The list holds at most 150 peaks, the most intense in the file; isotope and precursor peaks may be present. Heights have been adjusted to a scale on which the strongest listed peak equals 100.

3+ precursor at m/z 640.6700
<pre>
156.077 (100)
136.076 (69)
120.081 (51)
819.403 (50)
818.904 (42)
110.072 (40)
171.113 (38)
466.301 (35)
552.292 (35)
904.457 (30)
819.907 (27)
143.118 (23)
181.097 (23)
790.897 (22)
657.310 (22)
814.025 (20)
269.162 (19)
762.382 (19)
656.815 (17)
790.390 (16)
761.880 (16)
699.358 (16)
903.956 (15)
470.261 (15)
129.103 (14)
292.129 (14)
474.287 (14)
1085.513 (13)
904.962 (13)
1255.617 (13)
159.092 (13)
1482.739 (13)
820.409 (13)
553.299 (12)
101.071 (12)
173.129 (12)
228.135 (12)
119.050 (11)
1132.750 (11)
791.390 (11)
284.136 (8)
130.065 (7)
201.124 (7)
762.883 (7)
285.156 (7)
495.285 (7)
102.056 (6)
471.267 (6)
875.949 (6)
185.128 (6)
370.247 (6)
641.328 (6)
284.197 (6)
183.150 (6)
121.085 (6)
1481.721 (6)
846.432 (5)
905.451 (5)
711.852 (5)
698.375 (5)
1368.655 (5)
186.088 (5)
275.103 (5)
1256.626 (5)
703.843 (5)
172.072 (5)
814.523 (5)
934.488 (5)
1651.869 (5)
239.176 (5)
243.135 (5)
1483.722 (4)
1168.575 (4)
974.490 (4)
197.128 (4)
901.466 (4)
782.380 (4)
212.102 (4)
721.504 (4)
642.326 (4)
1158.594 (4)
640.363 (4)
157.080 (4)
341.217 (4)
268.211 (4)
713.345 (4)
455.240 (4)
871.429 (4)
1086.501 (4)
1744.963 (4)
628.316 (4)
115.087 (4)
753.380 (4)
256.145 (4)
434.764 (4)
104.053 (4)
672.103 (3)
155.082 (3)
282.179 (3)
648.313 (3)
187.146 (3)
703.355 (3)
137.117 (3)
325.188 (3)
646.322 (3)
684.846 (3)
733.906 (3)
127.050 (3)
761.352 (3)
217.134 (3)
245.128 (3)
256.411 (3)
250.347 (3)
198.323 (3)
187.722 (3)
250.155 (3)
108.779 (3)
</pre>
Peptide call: LGLGGPIGSGHQFFPWIH (confidence 99%)
Elemental formula: C93H130N24O21
Monoisotopic mass: 1918.9842 Da
Mass error: +2.0 ppm
Bonds covered: 16 of 17
Protein: Epimerase family protein SDR39U1 (SDR39U1, Q9NRG7)
Organism: Homo sapiens
Precursor neutral mass: 1918.988 Da
Marked peaks:
  156.077 y1
  269.162 y2
  455.240 y3
  552.292 y4
  699.358 y5
  846.432 y6
  974.490 y7
  1168.575 y9
  1255.617 y10
  628.316 y10^2
  656.815 y11^2
  713.345 y12^2
  761.880 y13^2
  790.390 y14^2
  818.904 y15^2
  903.956 y17^2
  171.113 b2
  284.197 b3
  341.217 b4
  495.285 b6
  684.846 b14^2
  1651.869 b16
  648.313 y11-NH3^2
  753.380 y13-NH3^2
  143.118 a2
  155.082 internal GP
  212.102 internal GGP
  217.134 internal FP-CO
  228.135 internal GLG
  245.128 internal FP
  285.156 internal GLGG
  325.188 internal LGGP
  101.071 Imm-Q
  110.072 Imm-H
  120.081 Imm-F
  159.092 Imm-W
  121.085 Imm-F isotope
  157.080 y1 isotope
  553.299 y4 isotope
  762.382 y13^2 isotope
  762.883 y13^2 2nd isotope
  790.897 y14^2 isotope
  819.403 y15^2 isotope
  819.907 y15^2 2nd isotope
  820.409 y15^2 3rd isotope
  904.457 y17^2 isotope
  904.962 y17^2 2nd isotope
  1256.626 y10 isotope

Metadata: This one is from Homo sapiens. The sample: strain: Jurkat; extract: K-GG peptide immunoprecipitation; method: SILAC triple labelling (light/medium/heavy), basic reversed-phase fractionation; fraction: basic reversed-phase fraction 4. Fragmentation used: HCD.